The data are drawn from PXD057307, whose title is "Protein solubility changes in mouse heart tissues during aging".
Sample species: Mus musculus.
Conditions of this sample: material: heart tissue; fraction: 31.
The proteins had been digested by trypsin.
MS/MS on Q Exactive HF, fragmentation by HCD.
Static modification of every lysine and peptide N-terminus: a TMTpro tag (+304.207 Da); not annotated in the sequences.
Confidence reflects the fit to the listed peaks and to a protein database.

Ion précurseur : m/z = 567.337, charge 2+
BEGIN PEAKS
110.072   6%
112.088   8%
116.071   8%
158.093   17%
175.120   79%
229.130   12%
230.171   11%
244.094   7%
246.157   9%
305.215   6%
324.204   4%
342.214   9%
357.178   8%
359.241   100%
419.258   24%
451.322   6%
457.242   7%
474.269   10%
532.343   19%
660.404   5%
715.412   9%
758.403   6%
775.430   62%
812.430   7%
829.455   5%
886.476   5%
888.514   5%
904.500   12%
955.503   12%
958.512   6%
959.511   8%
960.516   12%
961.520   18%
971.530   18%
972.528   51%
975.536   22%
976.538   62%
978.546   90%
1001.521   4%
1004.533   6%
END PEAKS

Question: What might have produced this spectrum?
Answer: NLQDLAR, probability 0.99

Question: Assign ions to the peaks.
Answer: y1+ (175.120), y2+ (246.157), y3+ (359.241), y4+ (474.269), y6+ (715.412), b1+ (419.258), b2+ (532.343), b3+ (660.404), b4+ (775.430), b5+ (888.514), y1-NH3+ (158.093), y2-NH3+ (229.130), y3-NH3+ (342.214), y4-NH3+ (457.242), b4-NH3+ (758.403), int(QD) (244.094), int(LQD) (357.178), imm. R-NH3 (112.088), whole tag (305.215)

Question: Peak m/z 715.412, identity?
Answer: The signal at m/z 715.412 corresponds to y6+, namely the last 6 residues (LQDLAR), charge 1+.